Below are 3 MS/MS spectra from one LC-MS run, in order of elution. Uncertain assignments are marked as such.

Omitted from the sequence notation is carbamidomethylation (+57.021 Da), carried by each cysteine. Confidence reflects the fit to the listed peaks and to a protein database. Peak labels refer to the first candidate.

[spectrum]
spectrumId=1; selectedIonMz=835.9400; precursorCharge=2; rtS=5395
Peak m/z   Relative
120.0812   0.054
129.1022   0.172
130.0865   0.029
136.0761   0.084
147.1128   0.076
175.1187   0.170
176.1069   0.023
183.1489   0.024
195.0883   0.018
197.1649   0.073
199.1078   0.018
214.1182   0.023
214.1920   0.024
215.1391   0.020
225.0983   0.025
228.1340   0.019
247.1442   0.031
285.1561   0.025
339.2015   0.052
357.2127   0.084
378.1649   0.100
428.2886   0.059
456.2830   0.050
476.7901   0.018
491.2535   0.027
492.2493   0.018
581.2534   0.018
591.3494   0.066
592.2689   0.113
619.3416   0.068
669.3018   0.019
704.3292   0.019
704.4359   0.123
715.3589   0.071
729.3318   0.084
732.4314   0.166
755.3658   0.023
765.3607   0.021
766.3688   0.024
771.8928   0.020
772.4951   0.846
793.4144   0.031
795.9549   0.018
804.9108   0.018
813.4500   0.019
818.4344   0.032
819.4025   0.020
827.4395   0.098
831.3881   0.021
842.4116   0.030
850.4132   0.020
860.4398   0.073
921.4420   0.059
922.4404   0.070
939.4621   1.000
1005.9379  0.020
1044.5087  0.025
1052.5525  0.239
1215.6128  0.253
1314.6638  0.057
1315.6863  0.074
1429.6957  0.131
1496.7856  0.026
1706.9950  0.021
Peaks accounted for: 175.1187 y1, 592.2689 y5, 729.3318 y6, 842.4116 y7, 939.4621 y8, 1052.5525 y9, 1215.6128 y10, 1314.6638 y11, 1429.6957 y12, 715.3589 y12^2, 771.8928 y13^2, 357.2127 b3, 456.2830 b4, 619.3416 b5, 732.4314 b6, 1496.7856 b13, 921.4420 y8-18, 922.4404 y8-17, 339.2015 b3-18, 214.1920 a2, 428.2886 a4, 591.3494 a5, 704.4359 a6, 827.4395 parent-17^2, 225.0983 int HS, 378.1649 int DVY, 491.2535 int IDVY, 136.0761 immonium Y
Peptide matches:
- KIDVYLPLHSSQDR (99%)

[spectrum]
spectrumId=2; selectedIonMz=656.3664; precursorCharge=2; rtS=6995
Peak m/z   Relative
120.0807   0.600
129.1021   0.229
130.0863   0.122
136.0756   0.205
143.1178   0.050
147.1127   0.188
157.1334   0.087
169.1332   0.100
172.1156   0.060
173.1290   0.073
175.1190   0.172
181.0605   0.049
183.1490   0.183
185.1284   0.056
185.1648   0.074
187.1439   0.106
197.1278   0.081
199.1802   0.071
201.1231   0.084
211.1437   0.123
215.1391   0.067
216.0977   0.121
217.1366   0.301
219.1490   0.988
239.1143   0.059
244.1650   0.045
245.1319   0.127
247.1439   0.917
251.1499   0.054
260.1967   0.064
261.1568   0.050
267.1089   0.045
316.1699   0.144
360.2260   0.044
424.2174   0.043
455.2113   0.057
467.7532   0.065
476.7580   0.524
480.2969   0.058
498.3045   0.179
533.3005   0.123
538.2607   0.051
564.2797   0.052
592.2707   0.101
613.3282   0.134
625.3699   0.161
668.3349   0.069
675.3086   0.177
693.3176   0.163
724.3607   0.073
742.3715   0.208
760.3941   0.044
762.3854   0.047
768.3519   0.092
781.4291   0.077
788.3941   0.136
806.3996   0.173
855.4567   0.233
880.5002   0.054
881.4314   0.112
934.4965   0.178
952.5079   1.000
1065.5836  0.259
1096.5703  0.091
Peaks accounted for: 147.1127 y1, 260.1967 y2, 498.3045 y4, 613.3282 y5, 742.3715 y6, 855.4567 y7, 952.5079 y8, 476.7580 y8^2, 1065.5836 y9, 533.3005 y9^2, 247.1439 b2, 360.2260 b3, 129.1021 y1-18, 130.0863 y1-17, 480.2969 y4-18, 724.3607 y6-18, 934.4965 y8-18, 467.7532 y8-18^2, 219.1490 a2, 183.1490 int LP-28, 187.1439 int TI-28, 197.1278 int TI-18, 211.1437 int LP, 215.1391 int TI, 239.1143 int HT, 455.2113 int PLQ[Deamidated]D, 592.2707 int PLQ[Deamidated]DH, 693.3176 int PLQ[Deamidated]DHT, 120.0807 immonium F
Peptide matches:
- FVLPLQ[Deamidated]DHTIK (99%)

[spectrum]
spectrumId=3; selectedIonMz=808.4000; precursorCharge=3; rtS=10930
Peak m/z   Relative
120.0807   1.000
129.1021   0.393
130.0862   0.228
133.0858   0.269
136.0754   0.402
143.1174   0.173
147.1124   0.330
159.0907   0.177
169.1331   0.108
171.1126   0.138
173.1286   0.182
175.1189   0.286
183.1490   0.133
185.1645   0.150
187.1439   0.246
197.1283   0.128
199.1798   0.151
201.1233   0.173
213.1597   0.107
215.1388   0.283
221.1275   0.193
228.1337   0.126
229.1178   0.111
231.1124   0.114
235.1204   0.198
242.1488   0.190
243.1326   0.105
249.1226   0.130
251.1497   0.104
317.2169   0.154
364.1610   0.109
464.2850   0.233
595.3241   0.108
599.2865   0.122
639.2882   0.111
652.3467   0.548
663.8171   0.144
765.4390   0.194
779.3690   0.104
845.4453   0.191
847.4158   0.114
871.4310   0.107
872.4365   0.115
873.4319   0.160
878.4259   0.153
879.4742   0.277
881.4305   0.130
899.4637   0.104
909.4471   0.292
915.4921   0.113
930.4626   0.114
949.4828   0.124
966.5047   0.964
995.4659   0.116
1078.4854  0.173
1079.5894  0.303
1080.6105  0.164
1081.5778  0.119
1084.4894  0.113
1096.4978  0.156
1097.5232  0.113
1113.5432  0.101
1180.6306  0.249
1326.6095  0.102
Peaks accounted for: 147.1124 y1, 317.2169 y3, 464.2850 y4, 595.3241 y5, 652.3467 y6, 765.4390 y7, 879.4742 y8, 966.5047 y9, 1079.5894 y10, 1180.6306 y11, 242.1488 b2, 995.4659 b9, 1096.4978 b10, 129.1021 y1-18, 130.0862 y1-17, 949.4828 y9-17, 1078.4854 b10-18, 1326.6095 b12-18, 143.1174 int LG-28, 171.1126 int LG, 173.1286 int IS-28, 187.1439 int TI-28, 197.1283 int TI-18, 201.1233 int IS, 215.1388 int TI, 221.1275 int TF-28, 228.1337 int NL, 231.1124 int TF-18, 235.1204 int PH, 249.1226 int TF, 364.1610 int PHE, 120.0807 immonium F
Peptide matches:
- LQPHEFQ[Deamidated]GGTFTISNLGMFGIK (60%)
- LQ[Deamidated]PHEFQGGTFTISNLGMFGIK (40%)

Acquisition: organism=Homo sapiens. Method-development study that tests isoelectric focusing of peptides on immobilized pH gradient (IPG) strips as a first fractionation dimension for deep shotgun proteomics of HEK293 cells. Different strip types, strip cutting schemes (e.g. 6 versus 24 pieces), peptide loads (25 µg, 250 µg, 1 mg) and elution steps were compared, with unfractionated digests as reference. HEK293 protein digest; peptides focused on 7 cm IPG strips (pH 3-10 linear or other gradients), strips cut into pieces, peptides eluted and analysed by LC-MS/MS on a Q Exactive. Recorded for this sample: run type: fraction series; strain: HEK293; material: cells; dose: 250 µg peptide; fraction: 06. Digest: trypsin. Method used for fragmentation: HCD.